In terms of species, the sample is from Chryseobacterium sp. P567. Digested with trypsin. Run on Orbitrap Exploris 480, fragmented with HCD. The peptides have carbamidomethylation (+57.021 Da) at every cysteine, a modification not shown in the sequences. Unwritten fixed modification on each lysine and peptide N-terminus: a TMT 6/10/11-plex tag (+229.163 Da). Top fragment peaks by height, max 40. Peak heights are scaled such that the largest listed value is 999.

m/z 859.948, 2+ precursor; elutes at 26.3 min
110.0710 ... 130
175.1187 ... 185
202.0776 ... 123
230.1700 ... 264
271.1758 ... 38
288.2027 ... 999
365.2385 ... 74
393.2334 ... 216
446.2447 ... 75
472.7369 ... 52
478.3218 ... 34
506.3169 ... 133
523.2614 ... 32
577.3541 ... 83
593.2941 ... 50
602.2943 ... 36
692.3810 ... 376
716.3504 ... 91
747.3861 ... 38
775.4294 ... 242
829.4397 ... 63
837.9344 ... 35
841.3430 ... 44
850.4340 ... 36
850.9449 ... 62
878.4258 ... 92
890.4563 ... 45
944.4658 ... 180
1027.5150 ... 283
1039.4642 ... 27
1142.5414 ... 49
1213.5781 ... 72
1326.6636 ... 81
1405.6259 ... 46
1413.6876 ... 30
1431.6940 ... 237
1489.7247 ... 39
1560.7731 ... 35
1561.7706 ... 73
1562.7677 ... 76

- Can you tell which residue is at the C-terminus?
  Arginine, written R.

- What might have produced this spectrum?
  YLADHDTTGLDIR
Match confidence: 0.99

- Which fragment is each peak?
  175.1187 y1
288.2027 y2
775.4294 y7
890.4563 y8
1027.5150 y9
1142.5414 y10
1213.5781 y11
1326.6636 y12
393.2334 b1
506.3169 b2
577.3541 b3
692.3810 b4
829.4397 b5
944.4658 b6
472.7369 b6++
523.2614 b7++
602.2943 b9++
1431.6940 b11
716.3504 b11++
271.1758 y2-NH3
593.2941 b9-H2O++
1413.6876 b11-H2O
365.2385 a1
478.3218 a2
850.9449 p-H2O++
110.0710 imm. H
230.1700 intact tag